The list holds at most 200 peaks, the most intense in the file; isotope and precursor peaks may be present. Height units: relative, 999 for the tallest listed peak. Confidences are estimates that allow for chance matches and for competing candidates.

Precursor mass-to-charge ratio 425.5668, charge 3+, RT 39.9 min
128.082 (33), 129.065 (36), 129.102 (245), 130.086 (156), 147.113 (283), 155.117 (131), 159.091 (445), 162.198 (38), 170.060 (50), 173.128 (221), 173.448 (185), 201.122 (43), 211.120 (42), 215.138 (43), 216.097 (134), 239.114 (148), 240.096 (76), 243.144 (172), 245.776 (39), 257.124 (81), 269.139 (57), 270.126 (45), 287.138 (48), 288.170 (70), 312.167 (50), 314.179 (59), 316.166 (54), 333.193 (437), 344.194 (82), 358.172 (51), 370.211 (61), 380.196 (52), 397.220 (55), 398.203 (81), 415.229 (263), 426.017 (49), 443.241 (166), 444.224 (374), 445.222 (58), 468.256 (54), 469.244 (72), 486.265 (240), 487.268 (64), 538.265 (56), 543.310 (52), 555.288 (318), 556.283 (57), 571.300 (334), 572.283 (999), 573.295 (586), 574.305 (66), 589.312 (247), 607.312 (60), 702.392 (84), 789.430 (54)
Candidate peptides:
1) KNTAASLQQWK - almost certain, 99%
Elemental formula: C56H91N17O17 | Calculated monoisotopic mass: 1273.6779 Da | Mass error: +0.5 ppm | Bonds covered: 8 of 10 | Protein's organism: Homo sapiens
Assignments: y1-H2O = 129.10 | y1-NH3 = 130.09 | y1 = 147.11 | W immonium = 159.09 | int(SL-CO) = 173.13 | int(SL) = 201.12 | int(NT) = 216.10 | b2 = 243.14 | int(QQ) = 257.12 | y2-NH3 = 316.17 | y2 = 333.19 | b3 = 344.19 | int(NTAA) = 358.17 | int(LQQ) = 370.21 | b4-H2O = 397.22 | b4-NH3 = 398.20 | b4 = 415.23 | y3-H2O = 443.24 | y3-NH3 = 444.22 | b5-H2O = 468.26 | b5-NH3 = 469.24 | b5 = 486.27 | b5 iso1 = 487.27 | b6-H2O = 555.29 | b6-NH3 = 556.28 | y4-H2O = 571.30 | y4-NH3 = 572.28 | b6 = 573.30 | y4 = 589.31 | y5 = 702.39 | y6 = 789.43

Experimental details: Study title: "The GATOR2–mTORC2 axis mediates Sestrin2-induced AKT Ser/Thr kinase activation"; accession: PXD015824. The biological source of the sample is Homo sapiens. Conditions of this sample: strain: HepG2; material: cell lysate; extract: anti-Flag pull-down; time: 24 h after adenovirus. The proteins were cleaved with trypsin. Fragmentation: HCD; instrument: Orbitrap Fusion.